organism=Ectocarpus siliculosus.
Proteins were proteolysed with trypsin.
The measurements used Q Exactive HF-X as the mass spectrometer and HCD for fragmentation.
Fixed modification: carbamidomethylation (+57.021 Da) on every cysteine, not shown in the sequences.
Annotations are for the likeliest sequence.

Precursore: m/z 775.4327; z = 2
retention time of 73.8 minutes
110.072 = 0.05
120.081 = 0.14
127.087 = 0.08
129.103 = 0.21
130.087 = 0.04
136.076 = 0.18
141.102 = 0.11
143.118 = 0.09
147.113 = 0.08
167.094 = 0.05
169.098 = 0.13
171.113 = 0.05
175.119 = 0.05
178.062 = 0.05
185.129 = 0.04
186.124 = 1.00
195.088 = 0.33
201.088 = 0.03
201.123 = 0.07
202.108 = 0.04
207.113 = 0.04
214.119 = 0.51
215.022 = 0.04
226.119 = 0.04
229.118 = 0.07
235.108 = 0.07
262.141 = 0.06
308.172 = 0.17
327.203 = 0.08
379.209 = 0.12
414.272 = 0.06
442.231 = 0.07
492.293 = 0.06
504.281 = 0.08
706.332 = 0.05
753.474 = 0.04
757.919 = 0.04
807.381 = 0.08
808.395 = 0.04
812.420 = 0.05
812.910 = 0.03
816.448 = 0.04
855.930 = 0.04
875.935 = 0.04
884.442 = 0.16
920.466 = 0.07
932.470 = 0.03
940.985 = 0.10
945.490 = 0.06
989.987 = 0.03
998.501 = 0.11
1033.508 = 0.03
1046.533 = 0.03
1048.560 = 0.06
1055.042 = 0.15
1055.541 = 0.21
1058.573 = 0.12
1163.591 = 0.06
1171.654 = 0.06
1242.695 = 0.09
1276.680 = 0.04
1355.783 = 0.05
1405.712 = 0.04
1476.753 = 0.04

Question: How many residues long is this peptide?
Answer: Peptide length = 14 residues.

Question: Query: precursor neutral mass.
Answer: 1548.851 Da, from (m/z − 1.00728) × 2.

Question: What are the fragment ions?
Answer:
| m/z | ion |
|---|---|
| 110.072 | imm H |
| 129.103 | y1-18 |
| 130.087 | y1-17 |
| 147.113 | y1 |
| 167.094 | a2 |
| 195.088 | b2 |
| 308.172 | b3 |
| 379.209 | b4 |
| 492.293 | b5 |
| 816.448 | y7 |
| 945.490 | y8 |
| 1058.573 | y9 |
| 1171.654 | y10 |
| 1242.695 | y11 |
| 1355.783 | y12 |

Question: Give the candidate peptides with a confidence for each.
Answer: {"GHLAILEELQEGLK": "firm"}

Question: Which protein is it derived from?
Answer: Protoporphyrinogen oxidase (PPX, D7FU83), residues 484 to 497.